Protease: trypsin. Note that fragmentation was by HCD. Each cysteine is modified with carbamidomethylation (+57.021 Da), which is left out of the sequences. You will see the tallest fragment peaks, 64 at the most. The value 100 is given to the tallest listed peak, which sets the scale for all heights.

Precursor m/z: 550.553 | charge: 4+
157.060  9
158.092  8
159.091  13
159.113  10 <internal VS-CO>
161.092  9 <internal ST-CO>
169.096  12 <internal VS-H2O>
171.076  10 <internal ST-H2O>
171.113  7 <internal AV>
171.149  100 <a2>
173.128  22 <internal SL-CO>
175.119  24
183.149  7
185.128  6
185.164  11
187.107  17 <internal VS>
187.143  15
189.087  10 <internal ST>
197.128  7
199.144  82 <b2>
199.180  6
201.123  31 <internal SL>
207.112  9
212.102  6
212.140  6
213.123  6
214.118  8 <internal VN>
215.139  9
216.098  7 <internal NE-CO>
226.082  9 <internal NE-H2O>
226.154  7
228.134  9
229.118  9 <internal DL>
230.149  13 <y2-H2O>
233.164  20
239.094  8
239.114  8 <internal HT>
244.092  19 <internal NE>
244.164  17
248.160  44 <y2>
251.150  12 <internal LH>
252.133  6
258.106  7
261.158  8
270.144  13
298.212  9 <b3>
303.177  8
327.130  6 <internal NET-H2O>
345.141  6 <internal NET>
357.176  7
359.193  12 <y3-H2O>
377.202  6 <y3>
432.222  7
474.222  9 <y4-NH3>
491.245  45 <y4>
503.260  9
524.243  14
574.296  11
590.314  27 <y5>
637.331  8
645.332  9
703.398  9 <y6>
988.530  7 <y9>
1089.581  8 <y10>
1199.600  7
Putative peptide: VVVSTSSSLLHTAVDLVNETK [90%]
Modified residues: none
Bond coverage: 9 of 20
Residues whose order the peaks leave open: S4-H11, A13-D15, T20-K21